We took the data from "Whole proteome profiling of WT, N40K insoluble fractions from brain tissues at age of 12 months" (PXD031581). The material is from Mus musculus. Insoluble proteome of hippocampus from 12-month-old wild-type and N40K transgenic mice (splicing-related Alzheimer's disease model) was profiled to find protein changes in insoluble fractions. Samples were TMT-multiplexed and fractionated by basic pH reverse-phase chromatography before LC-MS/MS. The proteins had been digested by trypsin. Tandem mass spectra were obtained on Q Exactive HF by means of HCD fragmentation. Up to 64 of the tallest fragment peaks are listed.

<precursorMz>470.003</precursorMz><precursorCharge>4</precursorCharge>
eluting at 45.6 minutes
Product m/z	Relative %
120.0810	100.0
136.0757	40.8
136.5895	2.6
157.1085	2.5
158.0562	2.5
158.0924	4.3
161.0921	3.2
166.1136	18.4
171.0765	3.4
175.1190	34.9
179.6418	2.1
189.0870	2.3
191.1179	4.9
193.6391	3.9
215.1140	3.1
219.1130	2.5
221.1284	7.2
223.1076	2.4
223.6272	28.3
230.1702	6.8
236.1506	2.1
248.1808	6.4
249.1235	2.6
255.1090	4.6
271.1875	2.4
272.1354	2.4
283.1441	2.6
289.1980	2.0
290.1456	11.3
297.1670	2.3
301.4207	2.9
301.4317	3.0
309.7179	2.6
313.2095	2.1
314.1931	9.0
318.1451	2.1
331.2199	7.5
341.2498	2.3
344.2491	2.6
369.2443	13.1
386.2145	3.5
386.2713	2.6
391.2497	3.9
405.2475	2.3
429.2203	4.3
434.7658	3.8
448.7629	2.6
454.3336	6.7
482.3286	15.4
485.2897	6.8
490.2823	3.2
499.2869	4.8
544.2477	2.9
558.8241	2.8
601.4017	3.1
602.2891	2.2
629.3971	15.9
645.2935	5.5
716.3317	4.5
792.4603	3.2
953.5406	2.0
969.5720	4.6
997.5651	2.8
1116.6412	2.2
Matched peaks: y1+ +R at 175.1190, y2+ +R at 331.2199, y2++ at 166.1136, y3++ +D at 223.6272, b1+ +[TMT6plex]-R at 386.2713, b1++ at 193.6391, b4++ +LFY at 405.2475, b5++ +S at 448.7629, b6+ +T at 997.5651, b6++ at 499.2869, y1-H2O+ at 157.1085, y1-NH3+ at 158.0924, y2-H2O+ at 313.2095, y2-NH3+ at 314.1931, y3-NH3+ at 429.2203, y3-NH3++ at 215.1140, y4-NH3+ at 544.2477, y4-H2O++ at 272.1354, y5-NH3+ at 645.2935, y6-NH3+ at 716.3317, b2-NH3+ at 482.3286, b3-NH3+ at 629.3971, b4-NH3+ at 792.4603, b6-H2O++ at 490.2823, a6+ at 969.5720, int ST-CO at 161.0921, int ST-H2O at 171.0765, int ST at 189.0870, int FA-CO at 191.1179, int FA at 219.1130, int TF-CO at 221.1284, int TF at 249.1235, immonium F at 120.0810, immonium Y at 136.0757, cleaved tag at 230.1702
Candidate sequences:
* [TMT6plex]-RLFYSTFATDDRR, probability 0.99
Calculated mass: 1875.9794 Da
Share of listed intensity explained: 77%
Bond coverage: 7 of 12
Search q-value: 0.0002
Protein: Enoyl-CoA hydratase, mitochondrial (Echs1, Q8BH95)
Position in protein: 261-273
Protein's organism: Mus musculus
Stretches of unproven order: L2-Y4, F7-D10